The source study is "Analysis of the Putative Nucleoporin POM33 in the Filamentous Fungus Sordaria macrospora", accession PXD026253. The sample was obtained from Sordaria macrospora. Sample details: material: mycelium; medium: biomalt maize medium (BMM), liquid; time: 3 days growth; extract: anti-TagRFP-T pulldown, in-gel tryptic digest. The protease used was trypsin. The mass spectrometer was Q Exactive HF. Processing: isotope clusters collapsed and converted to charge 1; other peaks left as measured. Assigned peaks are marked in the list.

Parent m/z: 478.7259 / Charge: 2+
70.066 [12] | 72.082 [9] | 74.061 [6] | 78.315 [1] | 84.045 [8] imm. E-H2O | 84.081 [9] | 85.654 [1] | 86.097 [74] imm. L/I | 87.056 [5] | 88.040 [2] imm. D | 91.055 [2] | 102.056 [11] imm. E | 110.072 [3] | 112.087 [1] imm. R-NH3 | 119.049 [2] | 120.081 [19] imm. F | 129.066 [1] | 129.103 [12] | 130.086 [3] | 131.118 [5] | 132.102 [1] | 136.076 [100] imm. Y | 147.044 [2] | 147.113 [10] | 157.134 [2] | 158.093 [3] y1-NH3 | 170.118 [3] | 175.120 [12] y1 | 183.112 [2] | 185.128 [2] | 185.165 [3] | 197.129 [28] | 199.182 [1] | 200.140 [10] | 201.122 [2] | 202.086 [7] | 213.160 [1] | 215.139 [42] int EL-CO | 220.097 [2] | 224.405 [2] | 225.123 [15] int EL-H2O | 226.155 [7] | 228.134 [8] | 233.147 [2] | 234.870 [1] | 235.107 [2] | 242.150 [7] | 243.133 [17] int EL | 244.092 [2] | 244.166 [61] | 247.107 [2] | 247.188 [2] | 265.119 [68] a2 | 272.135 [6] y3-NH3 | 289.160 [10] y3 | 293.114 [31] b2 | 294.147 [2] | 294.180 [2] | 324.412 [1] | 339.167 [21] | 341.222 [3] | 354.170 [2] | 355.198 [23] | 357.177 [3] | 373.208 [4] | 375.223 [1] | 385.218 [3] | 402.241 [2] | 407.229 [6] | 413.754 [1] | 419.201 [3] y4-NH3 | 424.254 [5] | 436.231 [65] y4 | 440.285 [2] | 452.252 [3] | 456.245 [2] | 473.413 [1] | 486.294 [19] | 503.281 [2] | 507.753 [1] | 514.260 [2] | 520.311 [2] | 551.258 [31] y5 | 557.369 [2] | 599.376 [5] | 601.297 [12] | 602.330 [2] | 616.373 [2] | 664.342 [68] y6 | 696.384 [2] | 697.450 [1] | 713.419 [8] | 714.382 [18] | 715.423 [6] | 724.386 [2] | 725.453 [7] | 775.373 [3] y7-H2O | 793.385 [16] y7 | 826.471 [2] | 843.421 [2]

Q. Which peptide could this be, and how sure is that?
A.
1. YELDFGGR (99%)

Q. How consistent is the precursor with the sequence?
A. That is an error of -2.8 ppm, since the calculated m/z is 478.7272.

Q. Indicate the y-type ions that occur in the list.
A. y1, y3, y4, y5, y6 and y7.

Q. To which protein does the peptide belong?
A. guanosine-diphosphatase (SMACR_02571, A0A8S8ZS18), residues 307 to 314.

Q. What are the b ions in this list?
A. b2.